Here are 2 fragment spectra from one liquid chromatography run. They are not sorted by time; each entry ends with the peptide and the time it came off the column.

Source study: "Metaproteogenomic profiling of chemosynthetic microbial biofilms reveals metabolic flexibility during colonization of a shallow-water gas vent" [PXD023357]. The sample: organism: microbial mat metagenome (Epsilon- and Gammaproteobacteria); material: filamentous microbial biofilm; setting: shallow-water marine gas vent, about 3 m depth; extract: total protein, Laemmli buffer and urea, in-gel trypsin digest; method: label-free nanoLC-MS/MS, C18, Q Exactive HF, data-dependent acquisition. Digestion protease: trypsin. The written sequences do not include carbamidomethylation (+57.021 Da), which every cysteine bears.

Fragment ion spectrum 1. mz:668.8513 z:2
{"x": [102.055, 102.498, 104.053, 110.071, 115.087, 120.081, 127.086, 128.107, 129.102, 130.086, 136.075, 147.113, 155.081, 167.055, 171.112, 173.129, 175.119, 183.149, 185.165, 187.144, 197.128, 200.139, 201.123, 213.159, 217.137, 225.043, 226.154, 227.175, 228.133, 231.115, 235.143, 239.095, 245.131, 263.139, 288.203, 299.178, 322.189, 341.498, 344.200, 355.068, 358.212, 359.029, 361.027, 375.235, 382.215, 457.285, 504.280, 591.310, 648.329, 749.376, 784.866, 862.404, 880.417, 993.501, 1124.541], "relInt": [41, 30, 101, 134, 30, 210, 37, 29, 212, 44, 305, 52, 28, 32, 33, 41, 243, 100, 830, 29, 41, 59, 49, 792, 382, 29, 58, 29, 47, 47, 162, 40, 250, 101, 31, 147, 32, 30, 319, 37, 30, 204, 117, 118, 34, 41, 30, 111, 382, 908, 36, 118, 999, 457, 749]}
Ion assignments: 104.053 imm. M, 173.129 internal SI-CO, 175.119 y1+, 185.165 a2+, 201.123 internal SI, 213.159 b2+, 217.137 internal ML-CO, 231.115 internal VM, 245.131 internal ML, 288.203 y2+, 344.200 b3+, 358.212 y3-NH3+, 375.235 y3+, 457.285 b4+, 504.280 y4+, 862.404 y8-H2O+, 880.417 y8+, 993.501 y9+, 1124.541 y10+
Peptide: LVMLM[+15.9949]TGAQ[+0.9840]SIR [firm, 98%]
Recorded at 115.4 min

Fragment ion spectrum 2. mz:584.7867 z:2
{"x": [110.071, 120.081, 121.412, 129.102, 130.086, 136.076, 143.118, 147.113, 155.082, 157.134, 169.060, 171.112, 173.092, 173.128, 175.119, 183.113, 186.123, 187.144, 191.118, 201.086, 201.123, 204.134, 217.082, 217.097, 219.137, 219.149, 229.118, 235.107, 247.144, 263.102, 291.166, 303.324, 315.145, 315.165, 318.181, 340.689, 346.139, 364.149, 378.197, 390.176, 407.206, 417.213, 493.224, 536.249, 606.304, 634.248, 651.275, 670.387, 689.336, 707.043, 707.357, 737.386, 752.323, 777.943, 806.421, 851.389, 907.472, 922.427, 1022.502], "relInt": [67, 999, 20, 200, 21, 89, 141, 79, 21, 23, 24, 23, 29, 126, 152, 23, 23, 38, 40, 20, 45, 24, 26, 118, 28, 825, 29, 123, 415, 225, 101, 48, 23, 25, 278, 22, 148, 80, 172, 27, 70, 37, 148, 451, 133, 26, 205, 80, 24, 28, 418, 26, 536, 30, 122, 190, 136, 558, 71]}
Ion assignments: 120.081 imm. F, 143.118 internal VA-CO, 171.112 internal VA, 173.128 internal VT-CO, 175.119 y1+, 183.113 internal VT-H2O, 201.123 internal VT, 217.082 internal TN[+0.9840], 219.149 a2+, 247.144 b2+, 318.181 b3+, 390.176 y3-NH3+, 407.206 y3+, 536.249 y4+, 634.248 y5-NH3+, 651.275 y5+, 752.323 y6+, 851.389 y7+, 922.427 y8+
Peptide: FVAVTN[+0.9840]EMTR [firm, 99%]
Recorded at 65.3 min